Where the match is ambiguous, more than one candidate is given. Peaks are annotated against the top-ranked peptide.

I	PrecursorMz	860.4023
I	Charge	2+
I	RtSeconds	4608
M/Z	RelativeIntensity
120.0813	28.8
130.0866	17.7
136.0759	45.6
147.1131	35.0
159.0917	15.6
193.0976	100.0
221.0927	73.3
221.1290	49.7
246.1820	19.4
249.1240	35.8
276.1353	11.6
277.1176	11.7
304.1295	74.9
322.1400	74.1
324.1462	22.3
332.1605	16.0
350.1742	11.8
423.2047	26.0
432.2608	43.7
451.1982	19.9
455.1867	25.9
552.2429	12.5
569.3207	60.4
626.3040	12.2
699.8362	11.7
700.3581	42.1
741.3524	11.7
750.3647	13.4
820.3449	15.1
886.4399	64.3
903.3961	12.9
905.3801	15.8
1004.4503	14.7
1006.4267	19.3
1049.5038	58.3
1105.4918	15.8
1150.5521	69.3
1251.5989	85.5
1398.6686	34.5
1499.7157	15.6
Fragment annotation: 147.11 (y1+), 246.18 (y2+), 432.26 (y3+), 569.32 (y4+), 700.36 (y5+), 886.44 (y6+), 1049.50 (y7+), 1150.55 (y8+), 1251.60 (y9+), 626.30 (y9++), 1398.67 (y10+), 699.84 (y10++), 1499.72 (y11+), 750.36 (y11++), 221.09 (b2+), 322.14 (b3+), 130.09 (y1-NH3+), 741.35 (y11-H2O++), 304.13 (b3-H2O+), 451.20 (b4-H2O+), 552.24 (b5-H2O+), 193.10 (a2+), 221.13 (int(TF-CO)), 249.12 (int(TF)), 324.15 (int(HW)), 332.16 (int(TFT-H2O)), 350.17 (int(TFT)), 455.19 (int(WMH)), 120.08 (imm(F)), 136.08 (imm(Y)), 159.09 (imm(W))
Candidates, best first:
* GYTFTTYWMHWVK	0.99
Modifications: none
Formula: C85H110N18O19S
Calculated monoisotopic mass: 1718.7915 Da
Explained intensity: 89%
Bonds covered: 11 of 12
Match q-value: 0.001
Peptide ends: one end was not made by the enzyme
Stretches of unproven order: G1-Y2

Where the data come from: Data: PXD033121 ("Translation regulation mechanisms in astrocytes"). The sample analysed here came from Mus musculus. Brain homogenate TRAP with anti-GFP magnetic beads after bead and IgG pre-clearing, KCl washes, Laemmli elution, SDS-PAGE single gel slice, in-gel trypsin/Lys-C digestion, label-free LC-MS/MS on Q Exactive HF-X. Digestion of the proteins employed trypsin. Fragmented using HCD.